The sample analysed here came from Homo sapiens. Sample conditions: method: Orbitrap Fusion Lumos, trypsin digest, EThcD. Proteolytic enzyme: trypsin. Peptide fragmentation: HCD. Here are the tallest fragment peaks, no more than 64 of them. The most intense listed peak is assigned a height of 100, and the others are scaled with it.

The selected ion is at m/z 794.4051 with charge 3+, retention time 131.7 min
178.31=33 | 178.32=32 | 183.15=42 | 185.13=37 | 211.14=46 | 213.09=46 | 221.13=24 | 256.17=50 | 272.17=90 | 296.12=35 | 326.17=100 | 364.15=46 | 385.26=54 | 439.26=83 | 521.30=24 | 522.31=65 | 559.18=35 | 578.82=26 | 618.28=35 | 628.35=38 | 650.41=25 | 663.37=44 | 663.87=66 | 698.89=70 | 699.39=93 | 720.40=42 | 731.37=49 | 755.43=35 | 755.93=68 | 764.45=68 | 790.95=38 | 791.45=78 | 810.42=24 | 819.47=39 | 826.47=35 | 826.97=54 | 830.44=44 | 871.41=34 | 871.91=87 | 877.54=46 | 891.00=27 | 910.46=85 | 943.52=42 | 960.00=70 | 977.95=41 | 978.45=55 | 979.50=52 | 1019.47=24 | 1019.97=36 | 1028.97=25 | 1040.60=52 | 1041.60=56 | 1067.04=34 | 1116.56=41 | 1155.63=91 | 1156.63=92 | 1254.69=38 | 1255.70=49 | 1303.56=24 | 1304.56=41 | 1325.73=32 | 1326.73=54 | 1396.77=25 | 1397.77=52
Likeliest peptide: FTDVVAEKDLFHC[+57.0215]VSFTLPR
ID confidence: 0.99
Elemental formula: C109H165N27O31S
Matched intensity: 19%
Cleavages seen: 11 of 19
Species: Bos taurus
Measured neutral mass: 2380.193 Da
Termini: one end was not made by the enzyme
Residues whose order the peaks leave open: F1-T2, A6-E7, K8-F11, S15-T17, P19-R20
Peaks accounted for: 272.17: y2 | 385.26: y3 | 720.40: y6 | 819.47: y7 | 979.50: y8 | 1116.56: y9 | 810.42: y13++ | 910.46: y15++ | 960.00: y16++ | 1067.04: y18++ | 364.15: b3 | 221.13: a2